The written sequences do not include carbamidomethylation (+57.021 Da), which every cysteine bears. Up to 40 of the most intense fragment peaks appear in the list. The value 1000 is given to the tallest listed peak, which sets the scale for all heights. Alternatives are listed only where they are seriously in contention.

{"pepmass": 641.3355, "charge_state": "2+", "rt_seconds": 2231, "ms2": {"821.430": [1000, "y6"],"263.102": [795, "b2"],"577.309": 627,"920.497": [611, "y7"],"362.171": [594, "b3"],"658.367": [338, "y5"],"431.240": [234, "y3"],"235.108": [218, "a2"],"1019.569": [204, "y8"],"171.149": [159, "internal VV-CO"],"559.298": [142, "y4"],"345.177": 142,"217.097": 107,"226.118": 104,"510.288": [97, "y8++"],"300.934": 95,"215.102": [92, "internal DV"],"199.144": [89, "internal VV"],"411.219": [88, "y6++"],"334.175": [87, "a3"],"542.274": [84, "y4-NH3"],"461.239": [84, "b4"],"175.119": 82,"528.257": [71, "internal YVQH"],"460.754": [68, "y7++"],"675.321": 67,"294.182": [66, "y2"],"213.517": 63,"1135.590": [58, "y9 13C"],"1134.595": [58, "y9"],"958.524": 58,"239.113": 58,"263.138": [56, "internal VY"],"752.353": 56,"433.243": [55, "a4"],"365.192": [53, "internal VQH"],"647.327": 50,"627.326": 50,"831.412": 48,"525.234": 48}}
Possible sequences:
#1 FDVVYVQHFK [0.99]
Modified residues: none | Formula: C63H88N14O15 | Monoisotopic mass: 1280.6554 Da | Precursor mass error: +0.8 ppm | Precursor neutral mass: 1280.656 Da | Order not shown by the fragments: F9-K10

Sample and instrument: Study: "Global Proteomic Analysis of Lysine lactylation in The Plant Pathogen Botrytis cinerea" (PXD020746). Proteome-wide survey of lysine lactylation in the necrotrophic plant pathogen Botrytis cinerea. Mycelial proteins from a pooled set of cultures were digested, lactylated peptides were enriched with a pan anti-lactyllysine antibody and identified by LC-MS/MS; there is no comparison between conditions. Sample details: organism: Botrytis cinerea; strain: B05.10; material: mycelium; genotype: wild type; medium: YEPD; extract: anti-lactyllysine enriched tryptic peptides. The enzyme used for digestion was trypsin. Measured on Q Exactive HF (HCD).